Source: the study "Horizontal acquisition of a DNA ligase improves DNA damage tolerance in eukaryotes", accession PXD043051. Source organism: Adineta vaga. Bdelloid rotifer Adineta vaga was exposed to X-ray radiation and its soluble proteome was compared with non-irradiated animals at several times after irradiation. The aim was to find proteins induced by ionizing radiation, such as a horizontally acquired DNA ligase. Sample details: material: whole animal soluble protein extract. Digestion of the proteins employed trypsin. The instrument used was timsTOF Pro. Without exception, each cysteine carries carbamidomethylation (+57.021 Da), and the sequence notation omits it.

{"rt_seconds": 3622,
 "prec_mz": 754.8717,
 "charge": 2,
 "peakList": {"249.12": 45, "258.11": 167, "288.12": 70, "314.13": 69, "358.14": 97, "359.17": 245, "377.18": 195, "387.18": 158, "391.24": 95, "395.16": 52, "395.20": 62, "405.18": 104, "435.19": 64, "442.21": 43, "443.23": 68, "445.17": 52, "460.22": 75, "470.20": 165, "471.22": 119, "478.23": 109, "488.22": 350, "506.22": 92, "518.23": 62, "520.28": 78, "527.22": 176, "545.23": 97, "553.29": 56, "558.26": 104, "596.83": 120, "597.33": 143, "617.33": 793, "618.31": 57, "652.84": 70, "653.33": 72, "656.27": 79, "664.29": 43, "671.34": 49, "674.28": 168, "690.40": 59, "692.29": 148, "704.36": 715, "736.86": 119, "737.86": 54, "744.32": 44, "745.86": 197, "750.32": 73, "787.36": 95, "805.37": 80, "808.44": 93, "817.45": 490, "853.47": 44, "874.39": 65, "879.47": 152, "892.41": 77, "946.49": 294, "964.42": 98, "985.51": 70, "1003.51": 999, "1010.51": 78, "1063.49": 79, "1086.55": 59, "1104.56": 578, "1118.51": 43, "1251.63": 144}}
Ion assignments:
- 391.24: y3
- 520.28: y4
- 617.33: y5
- 704.36: y6
- 817.45: y7
- 946.49: y8
- 1003.51: y9
- 1104.56: y10
- 1251.63: y11
- 258.11: b3
- 405.18: b4
- 506.22: b5
- 692.29: b7
- 805.37: b8
- 892.41: b9
- 1118.51: b11
- 985.51: y9-H2O
- 1086.55: y10-H2O
- 652.84: y12-H2O++
- 488.22: b5-H2O
- 545.23: b6-H2O
- 674.28: b7-H2O
- 787.36: b8-H2O
- 874.39: b9-H2O
- 377.18: a4
- 478.23: a5
- 664.29: a7
- 745.86: prec-H2O++
- 249.12: int. FT
- 288.12: int. TGE
- 314.13: int. SPE
- 358.14: int. PEM
- 653.33: y12-H2O++ isotope
ID: EGAFTGEISPEMLK
Confidence: 99%
Formula: C66H105N15O23S | Explained intensity: 70% | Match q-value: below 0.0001